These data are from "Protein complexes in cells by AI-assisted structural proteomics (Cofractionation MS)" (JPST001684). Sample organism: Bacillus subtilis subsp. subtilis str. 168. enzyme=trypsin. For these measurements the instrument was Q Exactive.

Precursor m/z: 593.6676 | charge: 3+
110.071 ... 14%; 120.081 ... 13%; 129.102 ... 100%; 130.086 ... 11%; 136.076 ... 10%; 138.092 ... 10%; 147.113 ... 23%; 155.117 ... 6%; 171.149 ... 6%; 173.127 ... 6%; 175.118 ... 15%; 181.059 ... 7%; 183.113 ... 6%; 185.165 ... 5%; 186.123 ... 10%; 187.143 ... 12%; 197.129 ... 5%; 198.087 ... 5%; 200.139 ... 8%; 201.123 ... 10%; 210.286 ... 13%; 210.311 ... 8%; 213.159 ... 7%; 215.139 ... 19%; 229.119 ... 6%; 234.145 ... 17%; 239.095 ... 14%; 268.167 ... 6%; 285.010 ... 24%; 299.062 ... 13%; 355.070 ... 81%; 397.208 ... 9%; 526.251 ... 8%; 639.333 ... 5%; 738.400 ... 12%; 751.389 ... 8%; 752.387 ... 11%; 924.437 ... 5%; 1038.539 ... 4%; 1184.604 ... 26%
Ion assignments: y1 147.113, y2 234.145, y3 397.208, y4 526.251, y5 639.333, y6 738.400, y9 1038.539, b2 200.139, y1-H2O 129.102, y1-NH3 130.086, b2-NH3 183.113, Y immonium 136.076
Possible peptides:
#1 KATLVDIDGKVIEYSK [99%]
Modified residues: none | Chemical formula: C80H135N19O26 | Theoretical neutral mass: 1777.9826 Da | Precursor mass error: -0.9 ppm | Share of listed intensity explained: 37% | From protein: Polyamine aminopropyltransferase (speE, P70998) | Position in protein: 102-117 | Taxon: Bacillus subtilis | Neutral mass: 1777.981 Da